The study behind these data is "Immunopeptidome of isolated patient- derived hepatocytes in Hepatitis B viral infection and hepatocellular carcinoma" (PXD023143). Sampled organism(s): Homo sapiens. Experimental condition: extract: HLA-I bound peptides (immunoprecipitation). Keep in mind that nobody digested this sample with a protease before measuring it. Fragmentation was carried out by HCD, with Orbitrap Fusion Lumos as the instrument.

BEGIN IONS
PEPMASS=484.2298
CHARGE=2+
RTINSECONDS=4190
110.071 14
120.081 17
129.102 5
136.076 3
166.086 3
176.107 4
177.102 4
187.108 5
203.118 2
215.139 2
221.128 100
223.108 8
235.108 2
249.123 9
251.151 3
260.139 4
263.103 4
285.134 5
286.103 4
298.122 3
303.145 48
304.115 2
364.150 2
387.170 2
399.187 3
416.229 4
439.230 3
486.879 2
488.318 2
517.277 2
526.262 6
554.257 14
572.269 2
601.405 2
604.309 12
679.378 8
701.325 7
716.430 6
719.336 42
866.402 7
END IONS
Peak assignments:
166.086  y1+ +F
303.145  y2+ +H
416.229  y3+ +I
517.277  y4+ +T
604.309  y5+ +S
719.336  y6+ +D
866.402  y7+ +F
249.123  b2+ +TF
364.150  b3+ +D
285.134  y2-H2O+
701.325  y6-H2O+
221.128  a2+
215.139  int. TI
235.108  int. FD-CO
251.151  int. IH
263.103  int. FD
286.103  int. DST-H2O
304.115  int. DST
439.230  int. STIH
110.071  imm(H)
120.081  imm(F)
Putative peptide: TFDSTIHF
Conf.: 0.99
Bonds covered: 7 of 7 | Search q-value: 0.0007 | Measured neutral mass: 966.445 Da